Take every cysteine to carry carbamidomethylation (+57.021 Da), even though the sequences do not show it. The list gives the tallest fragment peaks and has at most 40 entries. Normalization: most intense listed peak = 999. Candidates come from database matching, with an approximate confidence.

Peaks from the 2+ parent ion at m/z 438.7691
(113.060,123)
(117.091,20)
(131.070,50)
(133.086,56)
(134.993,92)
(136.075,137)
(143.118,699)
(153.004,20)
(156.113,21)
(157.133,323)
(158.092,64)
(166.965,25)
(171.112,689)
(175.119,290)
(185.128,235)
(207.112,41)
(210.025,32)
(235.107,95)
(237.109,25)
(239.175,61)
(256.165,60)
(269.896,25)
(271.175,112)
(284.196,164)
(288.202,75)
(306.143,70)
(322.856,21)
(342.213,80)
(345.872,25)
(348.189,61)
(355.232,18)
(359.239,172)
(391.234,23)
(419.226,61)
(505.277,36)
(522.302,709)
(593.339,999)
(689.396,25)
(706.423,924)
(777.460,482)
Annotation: immonium Y at 136.075; a2 at 143.118; int(AL-CO) at 157.133; y1-NH3 at 158.092; b2 at 171.112; y1 at 175.119; int(AL) at 185.128; int(AY-CO) at 207.112; int(AY) at 235.107; int(ALA) at 256.165; y2-NH3 at 271.175; b3 at 284.196; y2 at 288.202; int(AYA) at 306.143; y3-NH3 at 342.213; int(LAY) at 348.189; b4 at 355.232; y3 at 359.239; int(ALAY) at 419.226; y4-NH3 at 505.277; y4 at 522.302; y5 at 593.339; y6-NH3 at 689.396; y6 at 706.423; y7 at 777.460
Possible sequences:
* VALAYALR: 99%
Chemical formula: C41H69N11O10; Calculated monoisotopic mass: 875.5229 Da; Matched intensity: 91%; Cleavages seen: 7 of 7; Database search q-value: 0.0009; Precursor neutral mass: 875.524 Da; Order not fixed by the main ion series: none

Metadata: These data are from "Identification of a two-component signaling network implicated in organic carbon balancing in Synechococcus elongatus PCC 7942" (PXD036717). Sample species: Synechococcus elongatus PCC 7942 = FACHB-805. Conditions of this sample: strain: PCC 7942; material: cells; genotype: sucrose export strain (CscB-SPS); extract: streptavidin-enriched biotinylated proteins; comparison: ManS-APEX2 bait versus parent strain without fusion. For digestion, trypsin was used. Spectrometer: Q Exactive. Fragment m/z values are singly charged equivalents where a charge could be assigned, and as recorded otherwise.